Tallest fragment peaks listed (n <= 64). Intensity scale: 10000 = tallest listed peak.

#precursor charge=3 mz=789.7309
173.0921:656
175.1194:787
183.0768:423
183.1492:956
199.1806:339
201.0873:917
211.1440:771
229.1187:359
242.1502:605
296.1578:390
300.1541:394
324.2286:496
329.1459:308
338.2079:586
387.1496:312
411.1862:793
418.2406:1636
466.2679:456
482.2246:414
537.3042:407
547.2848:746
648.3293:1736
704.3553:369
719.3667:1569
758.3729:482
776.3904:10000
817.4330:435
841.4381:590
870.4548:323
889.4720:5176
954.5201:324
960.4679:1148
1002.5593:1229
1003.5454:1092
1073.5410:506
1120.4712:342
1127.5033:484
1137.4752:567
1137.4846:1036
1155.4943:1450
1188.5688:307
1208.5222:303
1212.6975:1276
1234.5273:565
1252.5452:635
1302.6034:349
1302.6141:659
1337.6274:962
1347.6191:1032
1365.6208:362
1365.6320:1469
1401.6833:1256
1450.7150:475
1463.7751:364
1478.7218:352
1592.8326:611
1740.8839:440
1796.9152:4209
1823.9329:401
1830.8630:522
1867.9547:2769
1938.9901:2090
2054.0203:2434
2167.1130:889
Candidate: [Gln->pyro-Glu]-QLLQASADGVVNDIASSGHQFAR
Probability: 90%
Mods: cyclisation to pyroglutamate on the N-terminus
Elemental formula: C101H159N31O35
Monoisotopic mass: 2366.1615 Da
Error: +4.0 ppm
Intensity explained: 11%
Protein match: Presequence protease, mitochondrial (BJF96_g1288, A0A2J8DGR9)
Protein positions: 700-722
Organism: Verticillium dahliae
Precursor neutral mass: 2366.171 Da
Ions assigned: 175.1194 is y1; 960.4679 is y9; 1073.5410 is y10; 1188.5688 is y11; 1302.6141 is y12; 1401.6833 is y13; 1830.8630 is y18; 338.2079 is b3; 466.2679 is b4; 537.3042 is b5; 1478.7218 is b15

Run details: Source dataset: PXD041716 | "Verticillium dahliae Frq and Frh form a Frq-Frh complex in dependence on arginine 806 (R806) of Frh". Organism(s): Verticillium dahliae JR2. Conditions of this sample: strain: JR2; material: mycelium; medium: simulated xylem medium; time: 2 days; extract: GFP pull-down eluate. The protease used was trypsin. The data come from Q Exactive HF. Fragment peaks have been charge-reduced to 1+ wherever their charge could be determined.